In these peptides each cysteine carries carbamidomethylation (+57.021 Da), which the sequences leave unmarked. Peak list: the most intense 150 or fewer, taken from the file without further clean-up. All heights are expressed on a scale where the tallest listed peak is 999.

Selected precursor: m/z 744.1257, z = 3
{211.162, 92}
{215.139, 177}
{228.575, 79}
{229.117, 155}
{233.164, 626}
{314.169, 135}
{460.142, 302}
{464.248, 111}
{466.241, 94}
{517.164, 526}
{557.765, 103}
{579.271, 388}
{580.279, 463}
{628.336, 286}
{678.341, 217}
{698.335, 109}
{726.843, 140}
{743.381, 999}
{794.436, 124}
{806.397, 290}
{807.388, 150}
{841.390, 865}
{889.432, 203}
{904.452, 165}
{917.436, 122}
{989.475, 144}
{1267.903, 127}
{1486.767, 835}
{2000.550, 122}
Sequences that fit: unassigned

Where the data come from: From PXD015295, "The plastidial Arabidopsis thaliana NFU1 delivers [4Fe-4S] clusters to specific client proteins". Source organism: Arabidopsis thaliana. Experimental condition: material: seedlings; time: 14 days; extract: anti-GFP co-immunoprecipitate. Protease used: trypsin. Instrument used: Q Exactive. These are deconvoluted peaks, so an ion of higher charge, the precursor included, can appear at its 1+ m/z.